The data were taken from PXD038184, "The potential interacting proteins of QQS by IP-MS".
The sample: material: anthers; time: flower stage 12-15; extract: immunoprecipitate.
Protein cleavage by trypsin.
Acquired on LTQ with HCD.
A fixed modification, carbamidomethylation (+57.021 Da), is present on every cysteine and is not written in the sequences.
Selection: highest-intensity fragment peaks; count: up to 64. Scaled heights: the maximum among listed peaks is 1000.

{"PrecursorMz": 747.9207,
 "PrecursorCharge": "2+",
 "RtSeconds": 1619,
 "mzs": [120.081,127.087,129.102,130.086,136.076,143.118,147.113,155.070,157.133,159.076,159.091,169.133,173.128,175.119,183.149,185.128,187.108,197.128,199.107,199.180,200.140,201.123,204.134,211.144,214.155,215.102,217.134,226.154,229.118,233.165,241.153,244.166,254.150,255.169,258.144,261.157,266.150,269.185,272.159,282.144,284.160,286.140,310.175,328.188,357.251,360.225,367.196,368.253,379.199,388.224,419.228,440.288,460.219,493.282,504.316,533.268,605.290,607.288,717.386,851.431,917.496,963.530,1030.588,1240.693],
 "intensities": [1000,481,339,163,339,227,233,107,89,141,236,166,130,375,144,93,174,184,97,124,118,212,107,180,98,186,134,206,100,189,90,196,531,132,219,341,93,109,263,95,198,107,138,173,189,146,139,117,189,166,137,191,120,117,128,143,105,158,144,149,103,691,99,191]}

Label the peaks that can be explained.
120.081 = imm(F), 129.102 = y1-H2O+, 130.086 = y1-NH3+, 147.113 = y1+, 159.076 = b2+, 244.166 = a3+, 254.150 = b3-H2O+, 272.159 = b3+, 357.251 = y3+, 419.228 = b4+, 460.219 = internal PFSQ, 504.316 = y4+, 607.288 = internal PFSQF, 963.530 = y8+

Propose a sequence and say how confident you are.
1. GTLFIPFSQFPLK | almost certain, 98%

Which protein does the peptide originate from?
Very-long-chain aldehyde decarbonylase CER1 (CER1, F4HVY0), residues 529 to 541; number of other genes with the same peptide: 4.

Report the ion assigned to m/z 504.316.
The peak at m/z 504.316 is assigned to y4+, which represents the last 4 residues (FPLK), charge 1+.